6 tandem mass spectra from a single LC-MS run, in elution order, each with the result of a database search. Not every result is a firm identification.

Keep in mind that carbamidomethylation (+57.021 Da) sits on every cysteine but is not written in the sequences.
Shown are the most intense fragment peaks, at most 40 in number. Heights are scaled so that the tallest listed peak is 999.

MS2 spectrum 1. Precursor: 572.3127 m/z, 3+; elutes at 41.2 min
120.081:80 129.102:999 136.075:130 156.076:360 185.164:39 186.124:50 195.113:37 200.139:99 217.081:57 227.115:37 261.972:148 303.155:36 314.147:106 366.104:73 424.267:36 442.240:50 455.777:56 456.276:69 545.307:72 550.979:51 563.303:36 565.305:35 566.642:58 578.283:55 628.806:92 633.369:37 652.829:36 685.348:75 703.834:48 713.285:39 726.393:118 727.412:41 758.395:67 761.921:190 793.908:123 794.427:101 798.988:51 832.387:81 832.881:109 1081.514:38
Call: no confident match

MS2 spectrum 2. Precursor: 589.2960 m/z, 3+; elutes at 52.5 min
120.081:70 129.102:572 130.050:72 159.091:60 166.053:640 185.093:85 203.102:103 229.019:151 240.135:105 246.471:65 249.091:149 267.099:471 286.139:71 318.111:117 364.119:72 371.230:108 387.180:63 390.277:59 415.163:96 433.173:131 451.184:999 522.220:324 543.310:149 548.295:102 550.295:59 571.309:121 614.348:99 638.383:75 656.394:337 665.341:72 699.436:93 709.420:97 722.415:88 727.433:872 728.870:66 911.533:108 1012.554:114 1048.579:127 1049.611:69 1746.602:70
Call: unassigned
Part of the spectrum fits: KEITALAPSTM[Oxidation], 2+, precursor 589.31. Ions: y1 166.053 | y2 267.099 | b3 371.230 | y4 451.184 | y5 522.220 | b5 543.310 | b6 656.394 | b7 727.433

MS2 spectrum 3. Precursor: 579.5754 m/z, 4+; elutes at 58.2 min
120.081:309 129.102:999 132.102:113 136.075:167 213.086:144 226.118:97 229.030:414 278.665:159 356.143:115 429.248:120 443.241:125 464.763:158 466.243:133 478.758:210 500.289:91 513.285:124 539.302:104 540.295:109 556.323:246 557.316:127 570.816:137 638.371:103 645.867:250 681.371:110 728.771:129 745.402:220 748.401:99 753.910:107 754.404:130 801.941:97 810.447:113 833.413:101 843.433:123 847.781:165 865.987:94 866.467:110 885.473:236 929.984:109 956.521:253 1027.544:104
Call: KREDKSPIAPEELALVHNLR
Probability: 0.60
Also possible: none
Marked peaks: y4 539.302 | y5 638.371 | y11++ 645.867 | y12++ 681.371 | b9++ 513.285

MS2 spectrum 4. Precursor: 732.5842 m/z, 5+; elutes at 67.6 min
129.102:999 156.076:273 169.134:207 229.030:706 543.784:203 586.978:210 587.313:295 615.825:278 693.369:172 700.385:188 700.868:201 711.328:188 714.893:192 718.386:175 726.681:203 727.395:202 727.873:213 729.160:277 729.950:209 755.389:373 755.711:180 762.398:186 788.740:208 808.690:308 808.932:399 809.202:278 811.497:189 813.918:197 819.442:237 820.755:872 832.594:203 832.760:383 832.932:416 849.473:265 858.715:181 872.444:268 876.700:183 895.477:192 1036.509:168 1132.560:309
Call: no peptide assigned

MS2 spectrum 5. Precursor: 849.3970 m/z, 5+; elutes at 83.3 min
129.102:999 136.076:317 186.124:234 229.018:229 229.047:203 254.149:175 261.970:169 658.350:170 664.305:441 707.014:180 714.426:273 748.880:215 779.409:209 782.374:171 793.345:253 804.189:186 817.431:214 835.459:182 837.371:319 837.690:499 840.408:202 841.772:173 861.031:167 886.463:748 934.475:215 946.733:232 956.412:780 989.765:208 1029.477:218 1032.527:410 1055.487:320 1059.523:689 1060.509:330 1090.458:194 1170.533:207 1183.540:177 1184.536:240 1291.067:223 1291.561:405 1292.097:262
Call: unassigned

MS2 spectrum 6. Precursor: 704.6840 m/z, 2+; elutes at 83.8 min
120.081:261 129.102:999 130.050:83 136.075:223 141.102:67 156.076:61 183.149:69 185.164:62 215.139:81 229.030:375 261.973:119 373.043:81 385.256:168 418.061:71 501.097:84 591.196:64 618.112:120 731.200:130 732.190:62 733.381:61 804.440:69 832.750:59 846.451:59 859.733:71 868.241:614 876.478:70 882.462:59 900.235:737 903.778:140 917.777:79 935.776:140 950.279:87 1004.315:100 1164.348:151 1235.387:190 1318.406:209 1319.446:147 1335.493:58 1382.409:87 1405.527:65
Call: no reliable match

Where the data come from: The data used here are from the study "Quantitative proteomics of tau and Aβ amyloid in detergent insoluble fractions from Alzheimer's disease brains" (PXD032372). The analysed material came from Homo sapiens. Sample conditions: material: frontal cortex; clinical group: Alzheimer's disease. The digest was prepared with Lys-N. Mass spectrometer: Orbitrap Eclipse. Fragmentation method: HCD.